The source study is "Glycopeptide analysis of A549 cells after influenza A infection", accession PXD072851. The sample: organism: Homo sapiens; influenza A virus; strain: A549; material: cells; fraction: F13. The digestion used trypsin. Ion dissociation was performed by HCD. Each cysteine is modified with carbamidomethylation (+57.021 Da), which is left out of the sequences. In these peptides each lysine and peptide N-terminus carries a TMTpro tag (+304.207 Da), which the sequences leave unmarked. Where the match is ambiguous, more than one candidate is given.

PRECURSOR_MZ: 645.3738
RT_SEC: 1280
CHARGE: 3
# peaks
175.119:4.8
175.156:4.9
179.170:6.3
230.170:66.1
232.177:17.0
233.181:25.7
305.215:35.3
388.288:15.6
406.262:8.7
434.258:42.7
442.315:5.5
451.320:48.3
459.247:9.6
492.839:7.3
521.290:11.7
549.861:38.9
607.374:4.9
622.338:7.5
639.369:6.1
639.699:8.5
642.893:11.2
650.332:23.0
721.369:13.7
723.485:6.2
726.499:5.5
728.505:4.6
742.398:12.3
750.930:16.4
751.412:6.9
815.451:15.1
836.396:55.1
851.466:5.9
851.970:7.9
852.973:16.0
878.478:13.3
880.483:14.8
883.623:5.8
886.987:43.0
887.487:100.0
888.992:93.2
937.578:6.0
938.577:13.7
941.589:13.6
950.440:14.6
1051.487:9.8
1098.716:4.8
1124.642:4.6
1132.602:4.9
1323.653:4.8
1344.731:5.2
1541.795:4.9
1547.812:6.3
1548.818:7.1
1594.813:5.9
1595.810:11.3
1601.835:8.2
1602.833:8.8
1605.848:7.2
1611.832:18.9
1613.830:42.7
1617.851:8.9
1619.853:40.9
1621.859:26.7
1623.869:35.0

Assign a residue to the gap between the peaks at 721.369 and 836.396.
A residue mass of 115.027, that of aspartate (D), matches the observed gap of 115.027.

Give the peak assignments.
tag ion (305.22), a1+ (406.26), b1+ (434.26), y2++ (442.32), y1+ (451.32), y3++ (492.84), b2+ (521.29), y4++ (549.86), y5++ (607.37), a3+ (622.34), parent-H2O+++ (639.37), parent-NH3+++ (639.70), y6++ (642.89), b3+ (650.33), b4+ (721.37), b8++ (742.40), y8++ (750.93), b5+ (836.40), y2+ (883.62), b6+ (950.44), b7+ (1051.49), y4+ (1098.72)

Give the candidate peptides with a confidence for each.
1. ESEADNTKK - secure, 99%

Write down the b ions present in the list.
b1, b2, b3, b4, b5, b6, b7 and b8.

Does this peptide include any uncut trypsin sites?
1 in total, after K8.

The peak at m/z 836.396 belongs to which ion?
What appears at m/z 836.396 is b5+, namely the first 5 residues (ESEAD), charge 1+.